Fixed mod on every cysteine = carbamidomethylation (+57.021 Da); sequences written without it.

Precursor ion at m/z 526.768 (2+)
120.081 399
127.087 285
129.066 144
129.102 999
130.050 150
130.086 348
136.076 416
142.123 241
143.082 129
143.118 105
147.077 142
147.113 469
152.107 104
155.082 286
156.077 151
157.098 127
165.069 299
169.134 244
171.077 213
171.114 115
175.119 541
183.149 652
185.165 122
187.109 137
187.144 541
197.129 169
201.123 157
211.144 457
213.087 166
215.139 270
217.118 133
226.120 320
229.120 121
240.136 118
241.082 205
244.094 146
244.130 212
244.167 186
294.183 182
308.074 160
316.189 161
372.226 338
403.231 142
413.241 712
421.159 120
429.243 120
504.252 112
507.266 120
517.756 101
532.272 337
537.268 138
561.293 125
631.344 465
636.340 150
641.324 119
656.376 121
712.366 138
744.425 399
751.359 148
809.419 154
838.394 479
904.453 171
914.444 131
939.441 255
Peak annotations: [(120.081, "F immonium"), (129.102, "y1-H2O"), (130.086, "y1-NH3"), (147.113, "y1"), (187.144, "a2"), (197.129, "b2-H2O"), (215.139, "b2"), (294.183, "y2"), (517.756, "parent-H2O++"), (537.268, "y4"), (636.340, "y5"), (751.359, "y6"), (838.394, "y7"), (939.441, "y8")]
Proposed sequence: LTSDVNEFK, confident, 99%
Modifications: none
Explained intensity: 30%
Bond coverage: 7 of 8
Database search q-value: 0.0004
Measured neutral mass: 1051.521 Da
Another precursor seems to contribute: M(+15.99)CLVEVER/2 at m/z 526.25, with y1 175.119, b2 308.074, y3 403.231, b3 421.159, y4 532.272, y5 631.344, y6 744.425, y7 904.453

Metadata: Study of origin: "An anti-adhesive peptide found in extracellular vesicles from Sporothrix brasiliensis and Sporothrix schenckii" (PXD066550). Biological source: Sporothrix sp. Proteins were digested with trypsin. The measurements used Orbitrap Exploris 480 as the mass spectrometer and HCD for fragmentation.